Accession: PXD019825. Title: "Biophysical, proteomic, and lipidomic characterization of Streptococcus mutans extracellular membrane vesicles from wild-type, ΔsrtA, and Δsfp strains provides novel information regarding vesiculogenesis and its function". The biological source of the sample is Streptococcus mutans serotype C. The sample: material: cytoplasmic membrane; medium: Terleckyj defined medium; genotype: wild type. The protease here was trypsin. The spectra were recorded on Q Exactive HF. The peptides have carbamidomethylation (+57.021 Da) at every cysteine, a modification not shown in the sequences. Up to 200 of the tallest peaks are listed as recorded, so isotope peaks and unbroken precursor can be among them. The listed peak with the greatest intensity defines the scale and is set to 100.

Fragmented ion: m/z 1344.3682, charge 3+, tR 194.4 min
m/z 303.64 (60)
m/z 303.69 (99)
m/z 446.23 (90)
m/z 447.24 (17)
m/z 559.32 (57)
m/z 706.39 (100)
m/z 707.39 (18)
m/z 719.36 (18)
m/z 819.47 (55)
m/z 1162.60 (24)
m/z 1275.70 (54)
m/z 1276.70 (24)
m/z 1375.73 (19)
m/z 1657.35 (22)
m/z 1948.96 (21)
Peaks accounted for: 706.39 -> y6; 446.23 -> y4; 559.32 -> y5; 819.47 -> y7; 1275.70 -> y11; 1276.70 -> y11 M+1; 1162.60 -> y10; 707.39 -> y6 M+1; 447.24 -> y4 M+1
Rank 1: TIINNYSEDASVLISTHLISDIEQVLDEVIFINQGK (prob. 60%) or other (prob. 40%)
Neutral mass: 4030.083 Da